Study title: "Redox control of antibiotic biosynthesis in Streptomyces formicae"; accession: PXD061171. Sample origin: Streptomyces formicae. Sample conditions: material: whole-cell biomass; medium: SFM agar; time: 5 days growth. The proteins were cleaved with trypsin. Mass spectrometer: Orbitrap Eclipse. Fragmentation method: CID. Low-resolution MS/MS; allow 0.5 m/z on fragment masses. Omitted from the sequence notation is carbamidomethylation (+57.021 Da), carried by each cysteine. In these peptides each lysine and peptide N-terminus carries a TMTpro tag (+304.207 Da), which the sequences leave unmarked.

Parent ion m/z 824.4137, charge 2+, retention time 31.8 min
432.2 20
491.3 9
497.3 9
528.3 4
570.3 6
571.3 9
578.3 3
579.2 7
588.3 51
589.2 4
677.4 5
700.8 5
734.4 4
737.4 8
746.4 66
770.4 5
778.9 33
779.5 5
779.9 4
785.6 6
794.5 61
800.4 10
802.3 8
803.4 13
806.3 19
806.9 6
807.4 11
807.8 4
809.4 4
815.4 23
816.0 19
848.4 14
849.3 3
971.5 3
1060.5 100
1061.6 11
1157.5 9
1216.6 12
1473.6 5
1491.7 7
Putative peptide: GESVGNPDRPCR
Certainty: secure
Modified residues: only the fixed ones; Precursor mass error: +0.5 ppm; Explained intensity: 51%; Cleavages seen: 8 of 11; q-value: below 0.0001; Protein: Phenylalanine--tRNA ligase alpha subunit (pheS, A0ABY3WU66); Position in protein: 302-313; Precursor neutral mass: 1646.813 Da; Residues whose order the peaks leave open: G1-E2, P7-D8, P10-C11
Identified fragments:
432.2 20 y3
491.3 9 b2
497.3 9 ?
528.3 4 ?
570.3 6 ?
571.3 9 y4-NH3
578.3 3 b3
579.2 7 y10++
588.3 51 y4
589.2 4 y4 M+1
677.4 5 b4
700.8 5 ?
734.4 4 b5
737.4 8 b11++
746.4 66 ?
770.4 5 ?
778.9 33 ?
779.5 5 ?
779.9 4 ?
785.6 6 ?
794.5 61 ?
800.4 10 y6
802.3 8 ?
803.4 13 ?
806.3 19 ?
806.9 6 ?
807.4 11 ?
807.8 4 ?
809.4 4 ?
815.4 23 parent-H2O++
816.0 19 ?
848.4 14 b6
849.3 3 b6 M+1
971.5 3 y8
1060.5 100 b8
1061.6 11 b8 M+1
1157.5 9 y10
1216.6 12 b9
1473.6 5 b11
1491.7 7 ?